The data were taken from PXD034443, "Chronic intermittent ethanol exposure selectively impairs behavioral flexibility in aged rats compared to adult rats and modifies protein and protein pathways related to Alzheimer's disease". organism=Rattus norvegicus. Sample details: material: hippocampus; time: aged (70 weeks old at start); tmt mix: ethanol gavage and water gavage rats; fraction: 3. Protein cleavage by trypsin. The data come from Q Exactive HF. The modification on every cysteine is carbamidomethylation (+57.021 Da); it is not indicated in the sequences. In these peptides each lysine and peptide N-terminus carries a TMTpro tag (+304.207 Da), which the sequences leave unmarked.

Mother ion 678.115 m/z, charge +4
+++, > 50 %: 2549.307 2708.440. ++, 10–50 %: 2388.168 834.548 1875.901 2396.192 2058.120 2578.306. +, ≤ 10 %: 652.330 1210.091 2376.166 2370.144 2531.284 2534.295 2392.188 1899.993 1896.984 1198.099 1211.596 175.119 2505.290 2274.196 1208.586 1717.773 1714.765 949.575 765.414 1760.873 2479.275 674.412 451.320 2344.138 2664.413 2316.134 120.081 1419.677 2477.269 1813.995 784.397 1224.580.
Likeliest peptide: MTDIMTEGITIVEDINKR with a sodium ion in place of a proton (+21.982 Da) (unlocalised) (uncertain)
Measured neutral mass: 2708.431 Da
Assigned peaks: y4 = 834.548 | b14 = 1875.901 | y15 = 2058.120 | b3 = 652.330 | y1 = 175.119 | y17 = 2274.196 | y5 = 949.575 | b4 = 765.414 | b13 = 1760.873 | b10 = 1419.677 | y13 = 1813.995